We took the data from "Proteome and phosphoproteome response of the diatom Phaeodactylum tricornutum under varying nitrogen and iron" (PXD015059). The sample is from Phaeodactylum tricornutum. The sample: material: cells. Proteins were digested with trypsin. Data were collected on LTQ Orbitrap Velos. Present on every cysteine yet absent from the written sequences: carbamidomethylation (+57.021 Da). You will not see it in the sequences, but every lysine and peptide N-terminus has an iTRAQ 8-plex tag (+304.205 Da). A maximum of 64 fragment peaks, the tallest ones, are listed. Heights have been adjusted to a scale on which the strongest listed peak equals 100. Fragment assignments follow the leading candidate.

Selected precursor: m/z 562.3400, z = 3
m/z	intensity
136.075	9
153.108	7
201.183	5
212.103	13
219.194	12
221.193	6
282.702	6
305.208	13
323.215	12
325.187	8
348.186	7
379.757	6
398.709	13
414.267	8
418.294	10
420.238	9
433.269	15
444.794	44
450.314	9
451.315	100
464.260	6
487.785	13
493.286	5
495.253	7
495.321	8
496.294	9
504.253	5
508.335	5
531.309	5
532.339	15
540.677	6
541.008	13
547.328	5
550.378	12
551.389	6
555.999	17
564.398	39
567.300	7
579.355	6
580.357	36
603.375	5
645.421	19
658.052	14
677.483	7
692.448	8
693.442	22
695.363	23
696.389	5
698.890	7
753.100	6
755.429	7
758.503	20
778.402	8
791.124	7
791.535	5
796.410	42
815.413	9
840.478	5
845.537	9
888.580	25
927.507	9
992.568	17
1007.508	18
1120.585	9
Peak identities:
451.315	y(1) +K
580.357	y(2) +E
693.442	y(3) +I
840.478	y(4) +M[Oxidation]
927.507	y(5) +S
464.260	y(5)++
433.269	b(1) +Q
532.339	b(2) +V
645.421	b(3) +I
758.503	b(4) +L
845.537	b(5) +S
992.568	b(6) +M[Oxidation]
541.008	parent-CH4SO+++
Hits:
* QVILSM[Oxidation]IEK (prob. 99%)
Modified residues: oxidation on M6
Precursor error: -4.3 ppm
Backbone bonds with an ion: 8 of 8
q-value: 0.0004
Source protein: UBC core domain-containing protein (PTTT1_LOCUS44624, A0A8J9TW90)
Protein positions: 237-245
Species: Phaeodactylum tricornutum